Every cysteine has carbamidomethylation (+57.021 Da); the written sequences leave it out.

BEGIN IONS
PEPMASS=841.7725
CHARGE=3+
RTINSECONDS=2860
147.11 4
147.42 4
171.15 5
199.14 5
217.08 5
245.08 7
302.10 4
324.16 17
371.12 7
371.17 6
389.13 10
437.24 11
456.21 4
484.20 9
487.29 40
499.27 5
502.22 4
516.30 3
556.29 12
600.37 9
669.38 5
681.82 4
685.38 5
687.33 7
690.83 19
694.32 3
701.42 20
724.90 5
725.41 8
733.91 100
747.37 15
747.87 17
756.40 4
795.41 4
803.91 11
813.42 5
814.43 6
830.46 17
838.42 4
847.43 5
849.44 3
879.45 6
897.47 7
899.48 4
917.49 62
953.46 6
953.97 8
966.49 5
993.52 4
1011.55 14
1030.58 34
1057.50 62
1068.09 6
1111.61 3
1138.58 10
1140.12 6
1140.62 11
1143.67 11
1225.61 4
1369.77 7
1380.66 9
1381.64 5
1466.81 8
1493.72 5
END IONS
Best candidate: DEGSLGKPLCPPEILSETLPGSVK, very high, 99%
Mods: only the fixed ones
Elemental formula: C110H183N27O38S
Monoisotopic mass: 2522.2938 Da
Precursor mass error: +0.7 ppm
Matched intensity: 86%
Residues whose order the peaks leave open: D1-E2, G6-K7, P8-L9, P12-E13, P20-V23
Interpreted peaks: y1 = 147.11, a2 = 217.08, b2 = 245.08, b3 = 302.10, int. PPE = 324.16, b4-H2O = 371.12, int. PLC = 371.17, b4 = 389.13, int. PPEI = 437.24, b5-H2O = 484.20, y5 = 487.29, int. KPLC = 499.27, b5 = 502.22, y6 = 600.37, b13-H2O^2 = 681.82, y13^2 = 685.38, b7 = 687.33, b13^2 = 690.83, y7 = 701.42, y14-H2O^2 = 724.90, y14-H2O^2 isotope = 725.41, y14^2 = 733.91, b14^2 = 747.37, b14^2 isotope = 747.87, b15^2 = 803.91, y8 = 830.46, b16-H2O^2 = 838.42, b16^2 = 847.43, b9-H2O = 879.45, b9 = 897.47, y9-H2O = 899.48, y9 = 917.49, b18-H2O^2 = 953.46, b18-NH3^2 = 953.97, y19^2 = 1011.55, y10 = 1030.58, b10 = 1057.50, y20^2 = 1068.09, y21^2 = 1111.61, y22^2 = 1140.12, y22^2 isotope = 1140.62, y11 = 1143.67, y13 = 1369.77, y14 = 1466.81, b14 = 1493.72

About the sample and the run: Recorded for this sample: run type: standard. Which fragmentation method? HCD. The peptides are synthetic standards.